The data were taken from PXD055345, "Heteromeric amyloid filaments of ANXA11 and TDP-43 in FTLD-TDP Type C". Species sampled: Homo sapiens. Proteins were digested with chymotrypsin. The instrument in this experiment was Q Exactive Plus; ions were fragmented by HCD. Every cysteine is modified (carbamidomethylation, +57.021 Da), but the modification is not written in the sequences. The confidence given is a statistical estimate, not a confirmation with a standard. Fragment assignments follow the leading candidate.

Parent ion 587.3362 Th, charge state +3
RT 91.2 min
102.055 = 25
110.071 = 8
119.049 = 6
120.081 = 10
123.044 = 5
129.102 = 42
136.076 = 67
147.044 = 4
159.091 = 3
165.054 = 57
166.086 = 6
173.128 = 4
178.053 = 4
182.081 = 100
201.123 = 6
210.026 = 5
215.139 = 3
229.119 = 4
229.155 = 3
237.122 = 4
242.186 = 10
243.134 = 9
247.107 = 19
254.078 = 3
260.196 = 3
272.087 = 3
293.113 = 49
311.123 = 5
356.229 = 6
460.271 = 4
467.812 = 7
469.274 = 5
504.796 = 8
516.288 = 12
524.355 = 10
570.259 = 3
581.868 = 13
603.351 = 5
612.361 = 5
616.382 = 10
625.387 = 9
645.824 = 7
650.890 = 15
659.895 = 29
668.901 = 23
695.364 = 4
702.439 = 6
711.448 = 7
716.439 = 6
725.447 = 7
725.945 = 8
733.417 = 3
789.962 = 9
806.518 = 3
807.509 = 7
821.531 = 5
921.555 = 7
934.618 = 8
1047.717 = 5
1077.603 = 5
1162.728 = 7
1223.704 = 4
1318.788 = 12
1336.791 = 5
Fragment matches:
182.081  y1 +Y
311.123  y2 +E
242.186  b2 +IK
356.229  b3 +N
821.531  b7
934.618  b8 +L
467.812  b8(2+)
524.355  b9(2+) +L
1162.728  b10 +D
581.868  b10(2+)
625.387  b11(2+) +S
1336.791  b12 +S
668.901  b12(2+)
725.447  b13(2+) +L
789.962  b14(2+) +E
293.113  y2-H2O
616.382  b11-H2O(2+)
1318.788  b12-H2O
659.895  b12-H2O(2+)
716.439  b13-H2O(2+)
173.128  internal-SL-CO
201.123  internal-SL
215.139  internal-LE-CO
229.119  internal-LD
243.134  internal-LE
102.055  imm E
136.076  imm Y
725.945  b13(2+) iso1
Rank 1: IKNPRIVLLDSSLEY, probability 99%
Chemical formula: C80H134N20O24
Bonds covered: 10 of 14
Protein match: T-complex protein 1 subunit gamma (CCT3, P49368)
Position in protein: 233-247
Protein's organism: Homo sapiens
Precursor neutral mass: 1758.987 Da